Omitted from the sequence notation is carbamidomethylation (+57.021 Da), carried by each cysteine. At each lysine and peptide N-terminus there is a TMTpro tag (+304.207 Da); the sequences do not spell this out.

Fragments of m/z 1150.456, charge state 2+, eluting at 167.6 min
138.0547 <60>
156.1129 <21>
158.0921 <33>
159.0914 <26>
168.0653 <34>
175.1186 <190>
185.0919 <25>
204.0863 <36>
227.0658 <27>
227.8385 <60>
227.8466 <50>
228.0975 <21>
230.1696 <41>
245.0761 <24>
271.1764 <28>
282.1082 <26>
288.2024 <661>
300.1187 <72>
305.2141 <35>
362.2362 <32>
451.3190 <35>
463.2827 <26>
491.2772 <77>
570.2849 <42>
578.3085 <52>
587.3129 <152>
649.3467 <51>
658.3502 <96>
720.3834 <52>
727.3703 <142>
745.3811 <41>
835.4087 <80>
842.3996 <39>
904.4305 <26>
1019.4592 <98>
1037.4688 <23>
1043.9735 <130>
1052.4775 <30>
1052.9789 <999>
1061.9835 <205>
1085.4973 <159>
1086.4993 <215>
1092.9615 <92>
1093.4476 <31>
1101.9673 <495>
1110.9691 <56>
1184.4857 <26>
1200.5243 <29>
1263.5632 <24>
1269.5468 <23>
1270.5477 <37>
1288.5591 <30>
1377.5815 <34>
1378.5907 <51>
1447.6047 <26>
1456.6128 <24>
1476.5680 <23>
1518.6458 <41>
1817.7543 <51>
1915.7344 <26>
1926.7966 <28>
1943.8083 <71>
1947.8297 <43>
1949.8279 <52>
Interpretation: GESAADS(+79.97)DGWDS(+79.97)APSDLR
Probability: 0.99
Molecular formula: C82[13C]7H137N23[15N]2O42P2
Explained intensity: 45%
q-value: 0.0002
Protein's organism: Homo sapiens
Order not fixed by the main ion series: S7-S12, P14-D16
Annotation:
138.0547 <60> <unknown>
156.1129 <21> <unknown>
158.0921 <33> <y1-NH3>
159.0914 <26> <immonium W>
168.0653 <34> <unknown>
175.1186 <190> <y1>
185.0919 <25> <unknown>
204.0863 <36> <unknown>
227.0658 <27> <unknown>
227.8385 <60> <unknown>
227.8466 <50> <unknown>
228.0975 <21> <unknown>
230.1696 <41> <unknown>
245.0761 <24> <unknown>
271.1764 <28> <y2-NH3>
282.1082 <26> <PSD-H2O internal>
288.2024 <661> <y2>
300.1187 <72> <PSD internal>
305.2141 <35> <whole tag>
362.2362 <32> <b1>
451.3190 <35> <unknown>
463.2827 <26> <a2>
491.2772 <77> <b2>
570.2849 <42> <y5-NH3>
578.3085 <52> <b3>
587.3129 <152> <y5>
649.3467 <51> <b4>
658.3502 <96> <y6>
720.3834 <52> <b5>
727.3703 <142> <y7-H3PO4>
745.3811 <41> <unknown>
835.4087 <80> <b6>
842.3996 <39> <y8-H3PO4>
904.4305 <26> <b7-H3PO4>
1019.4592 <98> <b8-H3PO4>
1037.4688 <23> <unknown>
1043.9735 <130> <unknown>
1052.4775 <30> <unknown>
1052.9789 <999> <unknown>
1061.9835 <205> <unknown>
1085.4973 <159> <y10-H3PO4>
1086.4993 <215> <y10-H3PO4 iso1>
1092.9615 <92> <unknown>
1093.4476 <31> <unknown>
1101.9673 <495> <unknown>
1110.9691 <56> <unknown>
1184.4857 <26> <unknown>
1200.5243 <29> <y11-H3PO4>
1263.5632 <24> <unknown>
1269.5468 <23> <unknown>
1270.5477 <37> <unknown>
1288.5591 <30> <unknown>
1377.5815 <34> <b11-H3PO4>
1378.5907 <51> <b11-H3PO4 iso1>
1447.6047 <26> <unknown>
1456.6128 <24> <unknown>
1476.5680 <23> <unknown>
1518.6458 <41> <unknown>
1817.7543 <51> <unknown>
1915.7344 <26> <unknown>
1926.7966 <28> <unknown>
1943.8083 <71> <unknown>
1947.8297 <43> <unknown>
1949.8279 <52> <unknown>

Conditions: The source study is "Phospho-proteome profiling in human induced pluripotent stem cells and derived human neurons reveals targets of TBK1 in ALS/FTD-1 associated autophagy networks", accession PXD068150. This sample is of Homo sapiens origin. Protease: trypsin. Dissociation method: HCD.